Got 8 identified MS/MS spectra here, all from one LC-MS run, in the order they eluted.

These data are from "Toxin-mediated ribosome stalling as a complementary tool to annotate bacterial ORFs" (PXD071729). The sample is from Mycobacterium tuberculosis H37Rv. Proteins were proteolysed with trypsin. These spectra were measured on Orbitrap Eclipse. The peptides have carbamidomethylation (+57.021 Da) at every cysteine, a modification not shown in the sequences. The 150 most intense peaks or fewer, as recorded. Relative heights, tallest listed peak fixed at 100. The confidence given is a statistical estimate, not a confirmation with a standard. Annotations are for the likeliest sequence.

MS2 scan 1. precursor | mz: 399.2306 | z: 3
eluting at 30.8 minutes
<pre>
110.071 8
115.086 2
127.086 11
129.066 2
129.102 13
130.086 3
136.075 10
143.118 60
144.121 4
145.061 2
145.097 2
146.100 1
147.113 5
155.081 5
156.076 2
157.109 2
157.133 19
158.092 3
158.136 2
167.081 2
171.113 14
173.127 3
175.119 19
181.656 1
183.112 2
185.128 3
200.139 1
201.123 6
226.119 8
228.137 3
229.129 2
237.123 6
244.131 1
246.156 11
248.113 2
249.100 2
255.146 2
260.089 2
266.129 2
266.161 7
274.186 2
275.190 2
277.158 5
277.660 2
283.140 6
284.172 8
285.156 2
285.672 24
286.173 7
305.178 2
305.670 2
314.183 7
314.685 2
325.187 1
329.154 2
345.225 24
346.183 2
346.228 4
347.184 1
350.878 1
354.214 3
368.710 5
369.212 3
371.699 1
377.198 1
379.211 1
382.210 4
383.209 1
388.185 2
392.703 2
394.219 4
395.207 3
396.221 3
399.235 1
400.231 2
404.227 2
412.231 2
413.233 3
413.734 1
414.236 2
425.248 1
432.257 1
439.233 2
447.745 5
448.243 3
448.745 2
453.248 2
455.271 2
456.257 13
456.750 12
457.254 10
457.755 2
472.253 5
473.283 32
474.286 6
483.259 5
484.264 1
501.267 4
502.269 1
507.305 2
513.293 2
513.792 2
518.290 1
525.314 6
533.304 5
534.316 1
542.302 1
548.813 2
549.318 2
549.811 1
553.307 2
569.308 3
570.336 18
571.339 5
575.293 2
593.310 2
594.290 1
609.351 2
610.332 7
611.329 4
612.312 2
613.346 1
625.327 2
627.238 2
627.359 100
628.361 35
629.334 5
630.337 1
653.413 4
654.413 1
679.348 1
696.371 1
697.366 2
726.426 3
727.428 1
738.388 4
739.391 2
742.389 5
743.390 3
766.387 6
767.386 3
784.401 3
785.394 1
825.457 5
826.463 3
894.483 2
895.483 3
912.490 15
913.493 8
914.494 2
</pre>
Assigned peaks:
147.113 y1
284.172 y2
412.231 y3
525.314 y4
653.413 y5
825.457 y7
413.233 y7(2+)
912.490 y8
456.750 y8(2+)
513.293 y9(2+)
548.813 y10(2+)
171.113 b2
129.102 y1-H2O
130.086 y1-NH3
266.161 y2-H2O
394.219 y3-H2O
395.207 y3-NH3
507.305 y4-H2O
404.227 y7-H2O(2+)
894.483 y8-H2O
447.745 y8-H2O(2+)
895.483 b9-NH3
143.118 a2
399.235 parent(3+)
260.089 int SGD
379.211 int LQH
388.185 int SGDK
414.236 int GDKL
110.071 Imm-H
144.121 a2 iso1
413.734 y7(2+) iso1
448.243 y8-H2O(2+) iso1
448.745 y8-H2O(2+) iso2
457.254 y8(2+) iso1
457.755 y8(2+) iso2
513.792 y9(2+) iso1
549.318 y10(2+) iso1
654.413 y5 iso1
826.463 y7 iso1
913.493 y8 iso1
914.494 y8 iso2
Rank 1: VAISGDKLQHK (prob. 99%)
Cleavages seen: 9 of 10
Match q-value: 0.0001
Neutral mass: 1194.670 Da
Probably co-isolated: AVGPQVAR, charge 2, m/z 399.24; its peaks: y1 175.119, y2 246.156, b4 325.187, y3 345.225, b5 453.248, y4 473.283, y5 570.336, y6 627.359, y7 726.426

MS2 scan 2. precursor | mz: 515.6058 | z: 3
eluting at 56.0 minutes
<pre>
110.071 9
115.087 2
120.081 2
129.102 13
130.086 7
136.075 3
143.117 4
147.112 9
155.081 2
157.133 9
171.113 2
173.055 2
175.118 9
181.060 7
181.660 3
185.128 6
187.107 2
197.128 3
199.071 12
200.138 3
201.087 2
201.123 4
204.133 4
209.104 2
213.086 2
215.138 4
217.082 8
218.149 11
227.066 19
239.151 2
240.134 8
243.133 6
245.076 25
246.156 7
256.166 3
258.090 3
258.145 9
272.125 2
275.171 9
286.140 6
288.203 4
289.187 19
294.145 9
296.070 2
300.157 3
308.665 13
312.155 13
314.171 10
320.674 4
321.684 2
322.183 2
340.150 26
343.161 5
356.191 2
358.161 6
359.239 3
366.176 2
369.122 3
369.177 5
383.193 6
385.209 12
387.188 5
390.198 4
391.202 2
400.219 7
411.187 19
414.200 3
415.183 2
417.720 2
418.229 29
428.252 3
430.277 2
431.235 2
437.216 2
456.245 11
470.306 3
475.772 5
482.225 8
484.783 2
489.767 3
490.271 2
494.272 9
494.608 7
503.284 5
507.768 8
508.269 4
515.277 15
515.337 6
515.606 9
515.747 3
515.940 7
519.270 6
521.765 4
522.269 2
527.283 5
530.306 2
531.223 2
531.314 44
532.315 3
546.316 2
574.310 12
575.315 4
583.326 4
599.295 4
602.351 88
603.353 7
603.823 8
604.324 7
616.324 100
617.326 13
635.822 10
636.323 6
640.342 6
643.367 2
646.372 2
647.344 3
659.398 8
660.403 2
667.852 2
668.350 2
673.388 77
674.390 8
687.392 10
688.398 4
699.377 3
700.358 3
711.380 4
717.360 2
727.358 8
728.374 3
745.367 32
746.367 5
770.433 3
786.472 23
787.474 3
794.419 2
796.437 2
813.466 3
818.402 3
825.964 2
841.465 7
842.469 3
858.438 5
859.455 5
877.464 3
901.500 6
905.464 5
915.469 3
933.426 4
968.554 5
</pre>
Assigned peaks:
147.112 y1
204.133 y2
275.171 y3
390.198 y4
503.284 y5
640.342 y6
320.674 y6(2+)
711.380 y7
356.191 y7(2+)
574.310 b5
687.392 b6
417.720 b7(2+)
905.464 b8
521.765 b9(2+)
635.822 b11(2+)
129.102 y1-H2O
130.086 y1-NH3
187.107 y2-NH3
258.145 y3-NH3
794.419 y8-CH4SO
239.151 b2-NH3
120.081 b2-NH3(2+)
770.433 b7-CH4SO
841.465 b8-CH4SO
546.316 a5
659.398 a6
877.464 a8
494.272 parent-CH4SO(3+)
515.606 parent(3+)
110.071 Imm-H
391.202 y4 iso1
494.608 parent-CH4SO(3+) iso1
515.940 parent(3+) iso1
522.269 b9(2+) iso1
575.315 b5 iso1
636.323 b11(2+) iso1
660.403 a6 iso1
688.398 b6 iso1
842.469 b8-CH4SO iso1
Rank 1: VRNFGIM(ox)AHIDAGK (prob. 90%)
Cleavages seen: 9 of 13
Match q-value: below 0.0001
Neutral mass: 1543.796 Da
Probably co-isolated: EDLAAIEAAK, charge 2, m/z 515.77; its peaks: y2 218.149, b2 245.076, y3 289.187, b3 358.161, y4 418.229, y5 531.314, y6 602.351, y7 673.388, y8 786.472, y9 901.500

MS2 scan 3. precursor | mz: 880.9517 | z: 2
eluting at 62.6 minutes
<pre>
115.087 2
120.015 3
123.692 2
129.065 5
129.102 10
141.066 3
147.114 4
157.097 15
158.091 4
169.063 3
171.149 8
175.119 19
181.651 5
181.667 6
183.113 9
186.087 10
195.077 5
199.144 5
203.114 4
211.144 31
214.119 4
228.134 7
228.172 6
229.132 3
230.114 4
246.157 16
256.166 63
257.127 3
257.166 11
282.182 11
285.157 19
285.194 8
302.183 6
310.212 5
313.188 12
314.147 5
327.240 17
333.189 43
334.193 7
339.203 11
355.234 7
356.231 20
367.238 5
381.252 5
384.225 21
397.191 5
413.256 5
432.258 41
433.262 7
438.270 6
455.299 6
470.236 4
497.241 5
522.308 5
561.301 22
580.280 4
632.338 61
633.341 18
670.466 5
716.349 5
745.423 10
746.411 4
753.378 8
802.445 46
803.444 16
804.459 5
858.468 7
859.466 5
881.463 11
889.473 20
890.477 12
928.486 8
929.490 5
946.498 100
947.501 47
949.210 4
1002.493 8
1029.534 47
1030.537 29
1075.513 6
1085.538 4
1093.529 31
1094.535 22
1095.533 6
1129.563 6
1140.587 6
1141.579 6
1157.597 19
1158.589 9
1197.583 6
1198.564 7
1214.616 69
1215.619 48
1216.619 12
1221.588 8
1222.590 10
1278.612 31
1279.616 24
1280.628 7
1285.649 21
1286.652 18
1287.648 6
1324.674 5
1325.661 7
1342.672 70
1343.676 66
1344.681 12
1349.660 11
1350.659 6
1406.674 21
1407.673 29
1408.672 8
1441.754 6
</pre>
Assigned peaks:
175.119 y1
246.157 y2
333.189 y3
432.258 y4
561.301 y5
632.338 y6
745.423 y7
802.445 y8
889.473 y9
946.498 y10
1093.529 y11
1221.588 y12
1278.612 y13
1349.660 y14
1406.674 y15
753.378 y16(2+)
157.097 b2
256.166 b3
355.234 b4
1129.563 b13
158.091 y1-NH3
229.132 y2-NH3
928.486 y10-H2O
1029.534 y11-CH4SO
1075.513 y11-H2O
1157.597 y12-CH4SO
1214.616 y13-CH4SO
1285.649 y14-CH4SO
1342.672 y15-CH4SO
522.308 b7-H2O
129.102 a2
228.172 a3
327.240 a4
129.065 int GA
171.149 int VV-CO
186.087 int GQ
199.144 int VV
228.134 int VGA
257.127 int AGQ
285.157 int VGAG
313.188 int GVVG
314.147 int GAGQ
334.193 y3 iso1
433.262 y4 iso1
633.341 y6 iso1
803.444 y8 iso1
890.477 y9 iso1
929.490 y10-H2O iso1
947.501 y10 iso1
1030.537 y11-CH4SO iso1
1094.535 y11 iso1
1095.533 y11 iso2
1215.619 y13-CH4SO iso1
1216.619 y13-CH4SO iso2
1222.590 y12 iso1
1279.616 y13 iso1
1280.628 y13 iso2
1286.652 y14-CH4SO iso1
1287.648 y14-CH4SO iso2
1343.676 y15-CH4SO iso1
1344.681 y15-CH4SO iso2
1350.659 y14 iso1
1407.673 y15 iso1
1408.672 y15 iso2
Rank 1: VGVVGAGQM(ox)GSGIAEVSAR (prob. 99%)
Cleavages seen: 17 of 18
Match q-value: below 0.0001
Neutral mass: 1759.889 Da

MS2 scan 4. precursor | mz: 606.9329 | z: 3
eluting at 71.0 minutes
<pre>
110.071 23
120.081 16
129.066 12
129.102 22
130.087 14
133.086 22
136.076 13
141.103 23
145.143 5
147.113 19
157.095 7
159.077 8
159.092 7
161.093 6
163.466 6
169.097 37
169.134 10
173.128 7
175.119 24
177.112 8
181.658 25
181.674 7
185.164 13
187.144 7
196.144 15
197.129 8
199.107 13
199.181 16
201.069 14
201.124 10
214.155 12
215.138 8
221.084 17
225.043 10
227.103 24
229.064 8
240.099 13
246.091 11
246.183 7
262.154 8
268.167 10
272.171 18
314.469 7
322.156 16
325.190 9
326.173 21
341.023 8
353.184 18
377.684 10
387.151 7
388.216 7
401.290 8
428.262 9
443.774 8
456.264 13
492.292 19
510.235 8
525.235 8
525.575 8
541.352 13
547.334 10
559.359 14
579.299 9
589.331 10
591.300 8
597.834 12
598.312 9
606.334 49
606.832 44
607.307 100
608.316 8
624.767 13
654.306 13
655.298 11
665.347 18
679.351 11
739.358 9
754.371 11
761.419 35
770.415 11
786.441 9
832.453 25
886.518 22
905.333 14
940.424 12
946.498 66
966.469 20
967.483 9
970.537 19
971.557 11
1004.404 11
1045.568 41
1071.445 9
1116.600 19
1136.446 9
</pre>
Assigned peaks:
175.119 y1
322.156 y2
905.333 y7
1004.404 y8
624.767 y10(2+)
525.235 y13(3+)
246.091 b2
1071.445 y9-CH4SO
229.064 b2-NH3
110.071 Imm-H
Rank 1: MNPEVLMVESDHDM(ox)R (prob. 90%)
Cleavages seen: 6 of 14
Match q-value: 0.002
Neutral mass: 1817.777 Da

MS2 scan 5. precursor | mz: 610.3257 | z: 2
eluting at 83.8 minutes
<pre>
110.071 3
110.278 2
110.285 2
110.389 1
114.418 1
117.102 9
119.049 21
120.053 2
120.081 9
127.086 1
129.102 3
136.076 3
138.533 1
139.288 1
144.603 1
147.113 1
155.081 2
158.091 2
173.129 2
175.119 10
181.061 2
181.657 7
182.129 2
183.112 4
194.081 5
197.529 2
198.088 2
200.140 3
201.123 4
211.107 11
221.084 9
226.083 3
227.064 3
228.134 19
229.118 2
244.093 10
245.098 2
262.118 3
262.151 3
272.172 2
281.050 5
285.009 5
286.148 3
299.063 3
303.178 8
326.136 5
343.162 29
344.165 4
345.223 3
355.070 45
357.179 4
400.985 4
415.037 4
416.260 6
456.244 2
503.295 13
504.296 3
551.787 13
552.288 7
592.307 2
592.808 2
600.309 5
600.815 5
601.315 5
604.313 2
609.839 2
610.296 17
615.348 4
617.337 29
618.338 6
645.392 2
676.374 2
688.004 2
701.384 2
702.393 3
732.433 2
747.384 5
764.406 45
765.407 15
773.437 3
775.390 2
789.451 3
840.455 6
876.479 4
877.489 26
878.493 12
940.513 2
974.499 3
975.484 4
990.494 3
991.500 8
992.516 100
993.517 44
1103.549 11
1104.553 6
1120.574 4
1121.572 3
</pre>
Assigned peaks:
175.119 y1
303.178 y3
416.260 y4
503.295 y5
617.337 y6
764.406 y7
877.489 y8
992.516 y9
1120.574 y10
228.134 b2
343.162 b3
456.244 b4
974.499 b9
158.091 y1-NH3
286.148 y3-NH3
600.309 y6-NH3
747.384 y7-NH3
975.484 y9-NH3
1103.549 y10-NH3
551.787 y10-H2O(2+)
211.107 b2-NH3
326.136 b3-NH3
200.140 a2
173.129 int SL-CO
183.112 int SL-H2O
201.123 int SL
229.118 int DL
244.093 int QD
262.118 int FN
357.179 int QDL
120.081 Imm-F
245.098 int QD iso1
344.165 b3 iso1
504.296 y5 iso1
552.288 y10-H2O(2+) iso1
618.338 y6 iso1
765.407 y7 iso1
878.493 y8 iso1
993.517 y9 iso1
1104.553 y10-NH3 iso1
1121.572 y10 iso1
Rank 1: VQDLFNSLGAR (prob. 99%)
Cleavages seen: 10 of 10
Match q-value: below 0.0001
Neutral mass: 1218.637 Da

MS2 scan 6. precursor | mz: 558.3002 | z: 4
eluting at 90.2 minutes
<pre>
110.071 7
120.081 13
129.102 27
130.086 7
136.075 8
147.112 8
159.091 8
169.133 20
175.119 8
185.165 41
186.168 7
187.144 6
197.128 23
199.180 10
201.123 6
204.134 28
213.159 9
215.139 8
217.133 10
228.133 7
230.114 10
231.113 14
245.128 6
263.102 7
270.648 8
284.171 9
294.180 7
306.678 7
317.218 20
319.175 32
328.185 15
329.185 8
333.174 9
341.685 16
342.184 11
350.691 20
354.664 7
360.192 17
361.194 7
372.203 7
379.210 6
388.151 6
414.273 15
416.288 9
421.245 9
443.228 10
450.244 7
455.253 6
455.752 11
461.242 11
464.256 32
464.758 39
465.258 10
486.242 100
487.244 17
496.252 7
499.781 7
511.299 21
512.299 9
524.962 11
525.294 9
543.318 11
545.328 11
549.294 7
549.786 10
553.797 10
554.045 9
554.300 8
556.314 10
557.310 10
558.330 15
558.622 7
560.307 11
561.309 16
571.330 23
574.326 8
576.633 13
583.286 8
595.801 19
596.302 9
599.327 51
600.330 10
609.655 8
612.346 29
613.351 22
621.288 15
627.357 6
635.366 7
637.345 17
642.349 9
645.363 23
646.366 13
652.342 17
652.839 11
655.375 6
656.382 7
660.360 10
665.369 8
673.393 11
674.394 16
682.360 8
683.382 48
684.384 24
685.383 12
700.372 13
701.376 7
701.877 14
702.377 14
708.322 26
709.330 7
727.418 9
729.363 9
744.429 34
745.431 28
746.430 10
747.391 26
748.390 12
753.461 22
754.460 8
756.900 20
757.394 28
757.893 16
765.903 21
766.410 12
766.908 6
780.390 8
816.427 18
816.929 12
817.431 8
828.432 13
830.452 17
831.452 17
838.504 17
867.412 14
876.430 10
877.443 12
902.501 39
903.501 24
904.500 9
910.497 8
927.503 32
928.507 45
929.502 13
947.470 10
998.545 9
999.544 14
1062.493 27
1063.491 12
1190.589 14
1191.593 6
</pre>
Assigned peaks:
147.112 y1
204.134 y2
317.218 y3
416.288 y4
545.328 y5
660.360 y6
747.391 y7
876.430 y8
947.470 y9
1062.493 y10
1190.589 y11
595.801 y11(2+)
652.342 y12(2+)
701.877 y13(2+)
765.903 y14(2+)
816.427 y15(2+)
372.203 b4
486.242 b5
599.327 b6
700.372 b7
350.691 b7(2+)
828.432 b8
927.503 b9
464.256 b9(2+)
642.349 b12(2+)
129.102 y1-H2O
130.086 y1-NH3
756.900 y14-H2O(2+)
757.394 y14-NH3(2+)
682.360 b7-H2O
341.685 b7-H2O(2+)
455.253 b9-H2O(2+)
571.330 a6
553.797 parent-H2O(4+)
554.045 parent-NH3(4+)
329.185 int TNL
342.184 b7-H2O(2+) iso1
487.244 b5 iso1
554.300 parent-NH3(4+) iso1
596.302 y11(2+) iso1
600.330 b6 iso1
652.839 y12(2+) iso1
701.376 b7 iso1
702.377 y13(2+) iso1
748.390 y7 iso1
757.893 y14-NH3(2+) iso1
766.410 y14(2+) iso1
766.908 y14(2+) iso2
816.929 y15(2+) iso1
817.431 y15(2+) iso2
1063.491 y10 iso1
1191.593 y11 iso1
Rank 1: RGGTNLTQVLKDAESDEVLGK (prob. 99%)
Cleavages seen: 17 of 20
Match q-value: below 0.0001
Neutral mass: 2229.172 Da
Probably co-isolated: VPVYTIAPFATGGLHK, charge 3, m/z 557.65; its peaks: b2 197.128, y2 284.171, y5 511.299, b5 560.307, y6 612.346, b6 673.393, y7 683.382, b7 744.429, y8 830.452, y10 998.545

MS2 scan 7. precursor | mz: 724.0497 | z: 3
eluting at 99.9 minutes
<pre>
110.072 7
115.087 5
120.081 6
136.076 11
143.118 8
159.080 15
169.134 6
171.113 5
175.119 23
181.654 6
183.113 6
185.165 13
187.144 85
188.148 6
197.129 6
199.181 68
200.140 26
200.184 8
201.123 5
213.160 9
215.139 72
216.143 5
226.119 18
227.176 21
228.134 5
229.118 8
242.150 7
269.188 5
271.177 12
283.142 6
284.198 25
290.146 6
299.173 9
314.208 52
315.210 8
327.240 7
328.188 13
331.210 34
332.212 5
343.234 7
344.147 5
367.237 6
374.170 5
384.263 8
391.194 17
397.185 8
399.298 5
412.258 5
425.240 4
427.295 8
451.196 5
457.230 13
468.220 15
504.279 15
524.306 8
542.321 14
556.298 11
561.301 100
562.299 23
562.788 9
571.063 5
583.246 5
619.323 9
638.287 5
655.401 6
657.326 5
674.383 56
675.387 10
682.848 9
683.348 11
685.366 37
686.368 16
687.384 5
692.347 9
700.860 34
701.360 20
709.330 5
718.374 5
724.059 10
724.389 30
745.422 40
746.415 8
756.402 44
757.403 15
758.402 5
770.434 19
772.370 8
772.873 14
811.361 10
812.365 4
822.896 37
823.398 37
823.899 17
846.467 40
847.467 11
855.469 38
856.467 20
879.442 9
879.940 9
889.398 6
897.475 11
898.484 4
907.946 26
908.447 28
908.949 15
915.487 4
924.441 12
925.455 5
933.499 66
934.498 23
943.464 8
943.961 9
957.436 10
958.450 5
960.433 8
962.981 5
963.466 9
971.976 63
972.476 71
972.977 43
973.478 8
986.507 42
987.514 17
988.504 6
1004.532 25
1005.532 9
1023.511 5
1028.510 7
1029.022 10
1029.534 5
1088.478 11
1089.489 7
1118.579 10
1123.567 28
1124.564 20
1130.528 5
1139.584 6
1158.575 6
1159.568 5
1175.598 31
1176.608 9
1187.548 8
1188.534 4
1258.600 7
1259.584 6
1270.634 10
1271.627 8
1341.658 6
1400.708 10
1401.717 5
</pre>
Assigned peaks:
175.119 y1
290.146 y2
391.194 y3
504.279 y4
561.301 y5
674.383 y6
745.422 y7
846.467 y8
933.499 y9
1004.532 y10
1118.579 y11
1175.598 y12
1400.708 y14
700.860 y14(2+)
215.139 b2
314.208 b3
427.295 b4
542.321 b5
655.401 b6
770.434 b7
374.170 y3-NH3
915.487 y9-H2O
1158.575 y12-NH3
692.347 y14-NH3(2+)
197.129 b2-H2O
524.306 b5-H2O
187.144 a2
399.298 a4
718.374 parent-NH3(3+)
143.118 int LG-CO
171.113 int LG
185.165 int LV-CO
201.123 int ID-CO
213.160 int LV
226.119 int PQ
229.118 int ID
242.150 int ALG
283.142 int PQG
328.188 int VID
344.147 int DLD
397.185 int PQGN
457.230 int IDLD
468.220 int PQGNA
188.148 a2 iso1
216.143 b2 iso1
315.210 b3 iso1
562.299 y5 iso1
675.387 y6 iso1
701.360 y14(2+) iso1
847.467 y8 iso1
934.498 y9 iso1
1005.532 y10 iso1
1176.608 y12 iso1
1401.717 y14 iso1
Rank 1: TLVIDLDPQGNASTALGITDR (prob. 99%)
Cleavages seen: 18 of 20
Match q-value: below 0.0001
Neutral mass: 2169.127 Da
Probably co-isolated: LLGAGITSDAFHMVAPAADGVR, charge 3, m/z 723.71; its peaks: b2 227.176, b3 284.198, y3 331.210, b5 412.258, y7 685.366, y8 756.402, y9 855.469, y10 986.507, y11 1123.567, y12 1270.634

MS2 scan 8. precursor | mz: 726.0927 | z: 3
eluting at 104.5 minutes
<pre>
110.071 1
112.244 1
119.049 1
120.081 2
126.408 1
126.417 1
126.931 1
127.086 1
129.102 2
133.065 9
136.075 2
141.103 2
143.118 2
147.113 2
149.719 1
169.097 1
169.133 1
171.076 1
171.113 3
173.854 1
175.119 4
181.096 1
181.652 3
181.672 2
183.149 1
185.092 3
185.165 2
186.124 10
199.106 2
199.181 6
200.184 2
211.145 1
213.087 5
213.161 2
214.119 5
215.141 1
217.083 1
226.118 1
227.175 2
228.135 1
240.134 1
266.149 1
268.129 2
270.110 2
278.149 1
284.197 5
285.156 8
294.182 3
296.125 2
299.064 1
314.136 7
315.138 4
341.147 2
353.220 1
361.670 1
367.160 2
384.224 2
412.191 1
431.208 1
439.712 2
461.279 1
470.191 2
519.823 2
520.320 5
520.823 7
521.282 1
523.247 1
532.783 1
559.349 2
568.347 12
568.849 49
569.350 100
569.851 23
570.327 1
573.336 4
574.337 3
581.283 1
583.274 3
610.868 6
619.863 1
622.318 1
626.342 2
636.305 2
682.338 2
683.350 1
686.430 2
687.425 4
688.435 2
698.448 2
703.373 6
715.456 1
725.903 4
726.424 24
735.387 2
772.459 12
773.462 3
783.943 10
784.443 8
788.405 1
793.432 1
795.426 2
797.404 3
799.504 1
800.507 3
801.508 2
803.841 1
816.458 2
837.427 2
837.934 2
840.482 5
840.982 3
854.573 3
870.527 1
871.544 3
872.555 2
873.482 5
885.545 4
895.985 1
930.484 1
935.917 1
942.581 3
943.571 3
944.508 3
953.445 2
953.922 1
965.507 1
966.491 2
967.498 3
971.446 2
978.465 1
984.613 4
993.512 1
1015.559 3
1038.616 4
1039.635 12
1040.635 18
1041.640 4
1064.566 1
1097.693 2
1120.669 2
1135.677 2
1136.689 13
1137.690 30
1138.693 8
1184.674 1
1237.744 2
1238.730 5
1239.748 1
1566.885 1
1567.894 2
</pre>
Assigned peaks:
147.113 y1
772.459 y7
885.545 y8
984.613 y9
1097.693 y10
1566.885 y15
783.943 y15(2+)
840.482 y16(2+)
214.119 b2
285.156 b3
384.224 b4
129.102 y1-H2O
268.129 b3-NH3
186.124 a2
773.462 y7 iso1
784.443 y15(2+) iso1
840.982 y16(2+) iso1
1567.894 y15 iso1
Rank 1: NVAVLLPDGAELVIPASELKK (prob. 90%)
Cleavages seen: 10 of 20
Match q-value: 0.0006
Neutral mass: 2175.256 Da